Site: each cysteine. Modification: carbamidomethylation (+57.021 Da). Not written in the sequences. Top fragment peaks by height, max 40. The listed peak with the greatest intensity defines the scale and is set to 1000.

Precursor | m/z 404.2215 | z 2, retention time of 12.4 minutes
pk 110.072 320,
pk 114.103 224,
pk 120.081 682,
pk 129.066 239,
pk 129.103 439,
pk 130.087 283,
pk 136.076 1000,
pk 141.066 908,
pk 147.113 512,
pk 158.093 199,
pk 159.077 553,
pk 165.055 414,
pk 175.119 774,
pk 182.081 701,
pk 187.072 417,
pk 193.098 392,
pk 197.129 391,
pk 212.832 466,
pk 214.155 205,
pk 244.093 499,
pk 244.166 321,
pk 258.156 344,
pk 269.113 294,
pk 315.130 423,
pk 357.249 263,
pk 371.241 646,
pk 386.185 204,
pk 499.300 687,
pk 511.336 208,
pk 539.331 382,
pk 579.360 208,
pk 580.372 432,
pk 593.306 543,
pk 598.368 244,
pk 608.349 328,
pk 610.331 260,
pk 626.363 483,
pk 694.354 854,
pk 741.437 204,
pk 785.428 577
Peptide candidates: {"LTRPASY": 0.98}
Modifications: none
Mass error: -0.3 ppm
Intensity explained: 35%
Bond coverage: 5 of 6
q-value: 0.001
Source protein: Glyceraldehyde-3-phosphate dehydrogenase 2 (gapdh-2, Q5MJ86)
Protein positions: 249-255
Precursor neutral mass: 806.428 Da
Residues whose order the peaks leave open: P4-A5
Peaks accounted for:
pk 110.072 320 [unassigned],
pk 114.103 224 [unassigned],
pk 120.081 682 [unassigned],
pk 129.066 239 [unassigned],
pk 129.103 439 [unassigned],
pk 130.087 283 [unassigned],
pk 136.076 1000 [imm(Y)],
pk 141.066 908 [unassigned],
pk 147.113 512 [unassigned],
pk 158.093 199 [unassigned],
pk 159.077 553 [unassigned],
pk 165.055 414 [unassigned],
pk 175.119 774 [unassigned],
pk 182.081 701 [y1],
pk 187.072 417 [unassigned],
pk 193.098 392 [unassigned],
pk 197.129 391 [b2-H2O],
pk 212.832 466 [unassigned],
pk 214.155 205 [unassigned],
pk 244.093 499 [unassigned],
pk 244.166 321 [unassigned],
pk 258.156 344 [unassigned],
pk 269.113 294 [y2],
pk 315.130 423 [unassigned],
pk 357.249 263 [unassigned],
pk 371.241 646 [b3],
pk 386.185 204 [unassigned],
pk 499.300 687 [unassigned],
pk 511.336 208 [a5],
pk 539.331 382 [b5],
pk 579.360 208 [unassigned],
pk 580.372 432 [unassigned],
pk 593.306 543 [y5],
pk 598.368 244 [a6],
pk 608.349 328 [b6-H2O],
pk 610.331 260 [unassigned],
pk 626.363 483 [b6],
pk 694.354 854 [y6],
pk 741.437 204 [unassigned],
pk 785.428 577 [unassigned]

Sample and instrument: The sample was prepared from Danio rerio. The sample: material: gastrointestinal tract. The sample was digested using trypsin. Fragmentation by HCD; spectra measured on Q Exactive HF.